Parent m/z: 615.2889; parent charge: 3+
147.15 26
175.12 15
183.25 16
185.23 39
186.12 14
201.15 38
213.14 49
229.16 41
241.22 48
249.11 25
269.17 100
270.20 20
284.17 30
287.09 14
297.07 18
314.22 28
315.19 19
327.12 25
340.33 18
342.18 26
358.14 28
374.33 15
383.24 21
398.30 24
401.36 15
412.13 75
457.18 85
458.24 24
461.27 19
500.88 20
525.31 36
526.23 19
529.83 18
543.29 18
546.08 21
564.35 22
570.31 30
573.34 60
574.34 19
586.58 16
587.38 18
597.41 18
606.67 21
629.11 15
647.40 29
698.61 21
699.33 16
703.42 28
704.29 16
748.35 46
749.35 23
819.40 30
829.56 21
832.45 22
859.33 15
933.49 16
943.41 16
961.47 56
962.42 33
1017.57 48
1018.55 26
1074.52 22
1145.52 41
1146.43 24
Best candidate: C(+125.05)IDLEPDNATTYVHK, 99%
Modified residues: N-ethylmaleimide on C1
Elemental formula: C80H122N20O28S
Mass error: -0.5 ppm
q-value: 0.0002
Residues the ladder does not order: C1-I2, P6-D7, T11-Y12
Peak labels:
147.15 y1
201.15 a1
284.17 y2
314.22 a2
342.18 b2
383.24 y3
401.36 y7-18^2+
457.18 b3
458.24 b3 isotope
570.31 b4
573.34 y10^2+
647.40 y5
699.33 b5
748.35 y6
749.35 y6 isotope
819.40 y7
933.49 y8
1145.52 y10
1146.43 y10 isotope

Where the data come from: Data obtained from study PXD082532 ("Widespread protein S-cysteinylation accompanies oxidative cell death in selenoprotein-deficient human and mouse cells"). The study's record names Homo sapiens and Mus musculus. Sample details: extract: in-gel tryptic digest. Proteolytic enzyme: trypsin. Setup: Orbitrap Fusion Lumos, HCD. Fragments were measured at unit resolution, so match them within 0.5 m/z.